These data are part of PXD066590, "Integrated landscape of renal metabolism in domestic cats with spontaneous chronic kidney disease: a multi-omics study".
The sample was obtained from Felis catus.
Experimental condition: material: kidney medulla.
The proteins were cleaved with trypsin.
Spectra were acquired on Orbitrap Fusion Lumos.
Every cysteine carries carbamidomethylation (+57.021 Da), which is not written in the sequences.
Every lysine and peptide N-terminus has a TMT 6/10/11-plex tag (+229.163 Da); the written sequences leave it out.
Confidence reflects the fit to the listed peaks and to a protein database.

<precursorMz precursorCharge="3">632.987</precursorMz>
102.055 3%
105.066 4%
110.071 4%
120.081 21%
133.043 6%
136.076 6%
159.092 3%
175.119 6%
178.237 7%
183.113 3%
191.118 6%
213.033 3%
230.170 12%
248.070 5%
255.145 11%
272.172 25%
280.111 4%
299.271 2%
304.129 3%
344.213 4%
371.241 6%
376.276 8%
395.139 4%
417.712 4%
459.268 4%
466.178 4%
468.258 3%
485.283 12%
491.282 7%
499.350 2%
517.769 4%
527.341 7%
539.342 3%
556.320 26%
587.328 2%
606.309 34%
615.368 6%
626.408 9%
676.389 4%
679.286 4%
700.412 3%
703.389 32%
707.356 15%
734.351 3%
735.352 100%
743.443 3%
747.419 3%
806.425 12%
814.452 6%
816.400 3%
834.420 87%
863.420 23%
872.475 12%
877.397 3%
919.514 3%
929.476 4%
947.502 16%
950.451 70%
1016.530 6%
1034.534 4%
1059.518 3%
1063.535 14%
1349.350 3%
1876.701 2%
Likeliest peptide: NFDEVISCFANVPR, 0.99
Modified residues: only the fixed ones
Chemical formula: C81[13C]4H130N21[15N]O25S
Monoisotopic mass: 1895.9403 Da
Explained intensity: 79%
Bonds covered: 13 of 13
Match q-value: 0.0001
Stretches of unproven order: none
Matched peaks: y1 (175.119), y2 (272.172), y3 (371.241), y4 (485.283), y5 (556.320), y6 (703.389), y7 (863.420), y8 (950.451), y9 (1063.535), b1 (344.213), b2 (491.282), b3 (606.309), b4 (735.352), b5 (834.420), b6 (947.502), b7 (1034.534), y2-17 (255.145), y4-17 (468.258), b7-18 (1016.530), a4 (707.356), a5 (806.425), a6 (919.514), int. SC (248.070), int. SCF (395.139), int. SCFA (466.178), E immonium (102.055), F immonium (120.081), C(cam) immonium (133.043), tag ion (230.170)